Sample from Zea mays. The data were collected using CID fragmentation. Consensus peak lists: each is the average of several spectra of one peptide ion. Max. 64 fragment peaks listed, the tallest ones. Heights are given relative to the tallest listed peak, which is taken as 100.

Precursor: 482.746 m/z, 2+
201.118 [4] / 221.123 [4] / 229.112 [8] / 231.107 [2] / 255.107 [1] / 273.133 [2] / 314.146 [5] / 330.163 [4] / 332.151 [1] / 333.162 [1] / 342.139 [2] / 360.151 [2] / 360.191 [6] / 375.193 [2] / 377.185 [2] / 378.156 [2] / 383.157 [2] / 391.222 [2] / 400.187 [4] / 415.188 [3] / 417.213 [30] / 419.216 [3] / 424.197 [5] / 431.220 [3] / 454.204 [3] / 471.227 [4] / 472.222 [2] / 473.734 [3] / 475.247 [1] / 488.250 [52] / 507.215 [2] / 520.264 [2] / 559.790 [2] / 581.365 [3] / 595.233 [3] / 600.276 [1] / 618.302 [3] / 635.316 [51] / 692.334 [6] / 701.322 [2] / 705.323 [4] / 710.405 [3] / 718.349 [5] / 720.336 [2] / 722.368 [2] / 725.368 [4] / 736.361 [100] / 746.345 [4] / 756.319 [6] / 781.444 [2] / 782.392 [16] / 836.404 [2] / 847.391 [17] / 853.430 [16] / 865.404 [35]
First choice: VETFAGANR
Match probability: 99%
Modifications: none
Elemental formula: C41H65N13O14
Theoretical neutral mass: 963.4774 Da
Intensity explained: 74%
Assigned peaks: 201.118 (a2) | 229.112 (b2) | 314.146 (int. AGAN) | 330.163 (b3) | 360.151 (int. ETF-H2O) | 360.191 (y3) | 378.156 (int. ETF) | 400.187 (y4-NH3) | 417.213 (y4) | 424.197 (y8-H2O++) | 471.227 (y5-NH3) | 473.734 (precursor-H2O++) | 488.250 (y5) | 635.316 (y6) | 718.349 (y7-H2O) | 736.361 (y7) | 847.391 (y8-H2O) | 865.404 (y8)